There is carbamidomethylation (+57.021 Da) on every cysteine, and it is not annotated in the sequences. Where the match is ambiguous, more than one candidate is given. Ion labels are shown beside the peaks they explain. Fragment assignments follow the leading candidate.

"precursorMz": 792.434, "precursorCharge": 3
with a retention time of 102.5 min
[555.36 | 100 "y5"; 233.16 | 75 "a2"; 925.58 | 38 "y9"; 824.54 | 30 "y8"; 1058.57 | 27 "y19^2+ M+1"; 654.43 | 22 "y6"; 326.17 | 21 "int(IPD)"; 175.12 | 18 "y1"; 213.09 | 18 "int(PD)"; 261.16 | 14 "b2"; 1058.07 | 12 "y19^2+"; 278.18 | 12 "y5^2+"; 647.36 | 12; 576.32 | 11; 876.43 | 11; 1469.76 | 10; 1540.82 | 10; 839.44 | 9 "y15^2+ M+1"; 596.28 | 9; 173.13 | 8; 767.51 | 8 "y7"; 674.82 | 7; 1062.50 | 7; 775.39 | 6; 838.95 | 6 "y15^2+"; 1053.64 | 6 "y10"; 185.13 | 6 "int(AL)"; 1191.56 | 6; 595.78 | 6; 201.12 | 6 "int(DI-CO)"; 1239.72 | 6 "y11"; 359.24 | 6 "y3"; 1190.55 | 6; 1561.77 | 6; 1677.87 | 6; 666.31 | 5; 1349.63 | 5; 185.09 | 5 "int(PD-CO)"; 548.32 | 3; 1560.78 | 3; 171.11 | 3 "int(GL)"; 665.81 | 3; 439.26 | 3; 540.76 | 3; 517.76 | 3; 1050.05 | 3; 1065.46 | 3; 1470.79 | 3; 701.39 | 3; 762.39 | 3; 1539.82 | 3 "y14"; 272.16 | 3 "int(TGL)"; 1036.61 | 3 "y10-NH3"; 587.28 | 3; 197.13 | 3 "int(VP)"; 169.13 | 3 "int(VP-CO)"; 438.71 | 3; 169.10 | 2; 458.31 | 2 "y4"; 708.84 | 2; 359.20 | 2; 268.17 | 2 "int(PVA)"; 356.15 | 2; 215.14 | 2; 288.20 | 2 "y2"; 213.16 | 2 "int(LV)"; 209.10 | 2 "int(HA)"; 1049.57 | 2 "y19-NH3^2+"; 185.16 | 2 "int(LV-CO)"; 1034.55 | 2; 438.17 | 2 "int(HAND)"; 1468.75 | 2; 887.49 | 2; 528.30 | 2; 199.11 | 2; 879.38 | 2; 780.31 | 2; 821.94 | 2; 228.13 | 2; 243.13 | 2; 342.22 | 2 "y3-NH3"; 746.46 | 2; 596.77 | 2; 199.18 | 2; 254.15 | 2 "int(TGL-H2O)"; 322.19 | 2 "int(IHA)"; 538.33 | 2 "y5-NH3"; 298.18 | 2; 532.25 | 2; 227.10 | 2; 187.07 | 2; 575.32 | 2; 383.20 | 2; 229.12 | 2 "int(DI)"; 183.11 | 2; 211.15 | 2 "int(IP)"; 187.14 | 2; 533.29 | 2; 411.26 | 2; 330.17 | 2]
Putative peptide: FIPDIIHANDWQTGLVPVALR
Estimated probability: 99%
Alternatives: none close
Chemical formula: C111H171N29O29 | Cleavages seen: 14 of 20 | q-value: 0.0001 | From protein: Glycogen synthase (glgA, Q1DCS0) | Position in protein: 130-150 | Order taken from the database: F1-I2, P3-I6, A8-D10

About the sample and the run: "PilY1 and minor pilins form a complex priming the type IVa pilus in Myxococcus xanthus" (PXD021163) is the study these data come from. Sample from Myxococcus xanthus DK 1622. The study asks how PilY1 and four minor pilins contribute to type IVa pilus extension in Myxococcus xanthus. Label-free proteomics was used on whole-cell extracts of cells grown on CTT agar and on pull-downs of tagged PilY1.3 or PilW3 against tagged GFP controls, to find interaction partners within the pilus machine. The sample: strain: DK1622 derivative. Peptides were produced with trypsin as the protease. The spectra were recorded on Q Exactive.